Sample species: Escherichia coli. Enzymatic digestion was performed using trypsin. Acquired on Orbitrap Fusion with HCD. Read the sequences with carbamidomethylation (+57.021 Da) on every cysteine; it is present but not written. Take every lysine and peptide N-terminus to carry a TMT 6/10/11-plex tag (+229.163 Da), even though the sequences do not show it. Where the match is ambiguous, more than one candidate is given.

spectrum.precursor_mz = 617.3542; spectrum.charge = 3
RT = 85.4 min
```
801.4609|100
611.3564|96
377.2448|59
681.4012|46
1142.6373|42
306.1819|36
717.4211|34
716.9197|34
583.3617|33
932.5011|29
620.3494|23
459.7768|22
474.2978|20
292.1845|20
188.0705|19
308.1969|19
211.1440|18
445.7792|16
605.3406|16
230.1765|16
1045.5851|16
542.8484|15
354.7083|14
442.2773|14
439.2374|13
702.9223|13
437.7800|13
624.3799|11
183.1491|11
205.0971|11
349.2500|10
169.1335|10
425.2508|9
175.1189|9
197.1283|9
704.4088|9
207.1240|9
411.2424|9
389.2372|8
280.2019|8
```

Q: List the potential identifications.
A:
1. FPHPPLMPVYPVAR, 0.99

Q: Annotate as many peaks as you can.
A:
y1	175.1189
y4	442.2773
y5	605.3406
y6	704.4088
y7	801.4609
y8	932.5011
y9	1045.5851
y10	1142.6373
y11++	620.3494
b3	611.3564
b3++	306.1819
b4++	354.7083
b6++	459.7768
y4-NH3	425.2508
int. PV-CO	169.1335
int. PL-CO	183.1491
int. PV	197.1283
int. PL	211.1440
int. PPL	308.1969
int. PPLM	439.2374

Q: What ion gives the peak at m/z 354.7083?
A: The identity of the m/z 354.7083 peak is b4++: the first 4 residues (FPHP), charge 2+.

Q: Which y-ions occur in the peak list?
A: y1, y4, y5, y6, y7, y8, y9, y10 and y11.

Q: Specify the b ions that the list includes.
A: b3, b4 and b6.